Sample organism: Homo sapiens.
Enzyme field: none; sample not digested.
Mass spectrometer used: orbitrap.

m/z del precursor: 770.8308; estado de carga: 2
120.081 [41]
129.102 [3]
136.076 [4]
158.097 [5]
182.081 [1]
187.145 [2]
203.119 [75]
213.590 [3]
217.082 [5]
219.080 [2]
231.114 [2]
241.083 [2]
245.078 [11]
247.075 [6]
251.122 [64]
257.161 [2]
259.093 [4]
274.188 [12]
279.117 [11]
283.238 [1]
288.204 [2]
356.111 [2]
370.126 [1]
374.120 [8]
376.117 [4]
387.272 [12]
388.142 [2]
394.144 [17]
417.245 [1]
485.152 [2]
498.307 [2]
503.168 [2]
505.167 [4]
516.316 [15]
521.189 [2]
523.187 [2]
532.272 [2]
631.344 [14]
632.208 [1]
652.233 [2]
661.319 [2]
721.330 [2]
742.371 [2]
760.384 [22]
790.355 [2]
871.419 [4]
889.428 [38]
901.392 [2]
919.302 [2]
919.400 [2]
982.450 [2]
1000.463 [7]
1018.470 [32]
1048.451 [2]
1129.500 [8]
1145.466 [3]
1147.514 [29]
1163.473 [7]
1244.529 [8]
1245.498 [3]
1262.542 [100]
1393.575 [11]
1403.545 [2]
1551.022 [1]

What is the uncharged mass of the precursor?
Mass (neutral) 1539.647 Da, computed as (m/z − 1.00728) × 2.

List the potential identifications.
FMDEEEEDEIRV
Conf.: firm, 99%

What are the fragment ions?
274.19 y2
387.27 y3
516.32 y4
631.34 y5
760.38 y6
889.43 y7
1018.47 y8
1147.51 y9
1262.54 y10
1393.58 y11
279.12 b2
394.14 b3
523.19 b4
652.23 b5
257.16 y2-NH3
498.31 y4-H2O
742.37 y6-H2O
871.42 y7-H2O
1000.46 y8-H2O
1129.50 y9-H2O
1244.53 y10-H2O
251.12 a2
217.08 int DE-CO
219.08 int MD-CO
241.08 int EE-H2O
245.08 int DE
247.08 int MD
259.09 int EE
356.11 int DEE-H2O
374.12 int DEE
376.12 int MDE
120.08 imm F

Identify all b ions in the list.
b2, b3, b4 and b5.